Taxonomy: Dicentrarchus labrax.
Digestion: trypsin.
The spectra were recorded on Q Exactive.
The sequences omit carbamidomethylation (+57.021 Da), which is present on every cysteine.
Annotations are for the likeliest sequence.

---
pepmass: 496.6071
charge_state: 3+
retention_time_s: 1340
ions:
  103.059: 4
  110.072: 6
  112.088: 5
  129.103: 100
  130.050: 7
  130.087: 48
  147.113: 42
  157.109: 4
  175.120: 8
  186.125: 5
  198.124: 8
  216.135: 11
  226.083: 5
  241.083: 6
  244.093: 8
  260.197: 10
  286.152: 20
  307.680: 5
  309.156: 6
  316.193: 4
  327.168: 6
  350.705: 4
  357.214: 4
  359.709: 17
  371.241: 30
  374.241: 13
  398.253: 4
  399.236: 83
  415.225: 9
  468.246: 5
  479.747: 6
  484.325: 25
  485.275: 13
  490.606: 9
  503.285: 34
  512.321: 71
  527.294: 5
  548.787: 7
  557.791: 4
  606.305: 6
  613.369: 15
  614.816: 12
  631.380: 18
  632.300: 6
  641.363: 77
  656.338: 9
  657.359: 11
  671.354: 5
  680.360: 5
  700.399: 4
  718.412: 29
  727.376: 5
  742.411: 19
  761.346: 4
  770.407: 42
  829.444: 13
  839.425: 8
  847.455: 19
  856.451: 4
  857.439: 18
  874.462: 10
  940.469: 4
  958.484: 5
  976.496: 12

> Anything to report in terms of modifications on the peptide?
No, none to report.

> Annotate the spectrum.
y1	147.113
y2	260.197
y3	374.241
y4	503.285
y5	631.380
y5++	316.193
y6	718.412
y6++	359.709
y7	847.455
y8	976.496
b2	286.152
b3	399.236
b4	512.321
b5	641.363
b6	770.407
b7	857.439
b9++	557.791
b10++	614.816
b11++	671.354
y1-H2O	129.103
y1-NH3	130.087
y3-NH3	357.214
y4-H2O	485.275
y5-H2O	613.369
y5-NH3++	307.680
y6-H2O	700.399
y6-H2O++	350.705
y7-H2O	829.444
y7-H2O++	415.225
y8-H2O	958.484
y8-H2O++	479.747
y11-H2O++	657.359
b7-H2O	839.425
b9-H2O++	548.787
b10-NH3++	606.305
a3	371.241
a4	484.325
a6	742.411
p-H2O+++	490.606
SK-H2O internal	198.124
SK internal	216.135
EN-H2O internal	226.083
EN internal	244.093
imm R-NH3	112.088

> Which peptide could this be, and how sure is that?
REIIEESKENLK (almost certain)
Probably mixed in: RQLEEAEEEAQR, 3+, precursor 496.57. Ions: y1 175.120, b3 398.253, b4 527.294, y5 632.300, b5 656.338, b6 727.376, y6 761.346